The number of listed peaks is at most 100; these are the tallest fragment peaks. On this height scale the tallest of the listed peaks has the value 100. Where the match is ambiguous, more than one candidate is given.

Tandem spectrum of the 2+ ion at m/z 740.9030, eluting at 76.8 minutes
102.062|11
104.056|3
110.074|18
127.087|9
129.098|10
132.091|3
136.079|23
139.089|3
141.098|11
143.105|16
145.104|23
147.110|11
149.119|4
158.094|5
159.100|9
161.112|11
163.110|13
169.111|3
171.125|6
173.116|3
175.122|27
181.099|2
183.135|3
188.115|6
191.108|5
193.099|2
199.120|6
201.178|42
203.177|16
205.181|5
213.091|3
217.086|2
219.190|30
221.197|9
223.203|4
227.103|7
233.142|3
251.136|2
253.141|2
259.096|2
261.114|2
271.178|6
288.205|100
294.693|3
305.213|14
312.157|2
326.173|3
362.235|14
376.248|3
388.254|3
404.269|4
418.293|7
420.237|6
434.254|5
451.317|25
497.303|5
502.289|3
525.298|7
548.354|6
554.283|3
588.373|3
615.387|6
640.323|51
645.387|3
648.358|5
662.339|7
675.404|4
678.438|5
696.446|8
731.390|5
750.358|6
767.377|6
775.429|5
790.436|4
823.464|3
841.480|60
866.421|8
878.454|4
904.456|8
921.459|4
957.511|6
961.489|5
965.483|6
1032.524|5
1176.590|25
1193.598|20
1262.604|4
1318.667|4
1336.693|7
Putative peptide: (+304.21)-GYDPEVIDIR
Estimated probability: 99%
Error: +2.6 ppm
Explained intensity: 38%
Cleavages seen: 7 of 9
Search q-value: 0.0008
Neutral mass: 1479.791 Da
Fragment annotation:
m/z 175.12: y1
m/z 288.21: y2
m/z 615.39: y5
m/z 841.48: y7
m/z 362.24: b1
m/z 525.30: b2
m/z 640.32: b3
m/z 866.42: b5
m/z 965.48: b6
m/z 1193.60: b8
m/z 158.09: y1-NH3
m/z 271.18: y2-NH3
m/z 823.46: y7-H2O
m/z 497.30: a2
m/z 326.17: int. PEV
m/z 554.28: int. PEVID
m/z 305.21: intact tag

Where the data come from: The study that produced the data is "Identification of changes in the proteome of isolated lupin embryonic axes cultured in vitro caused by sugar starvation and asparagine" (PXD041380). Organisms in this study: Lupinus albus and Lupinus mutabilis. Axes ground in liquid nitrogen, Tris buffer extraction, TCA/acetone precipitation, FASP digestion, iTRAQ 8plex labelling, pooled, high-pH reversed-phase fractionation (25 fractions), LC-MS/MS on Q Exactive. Digestion: trypsin. The measurements were made on Q Exactive.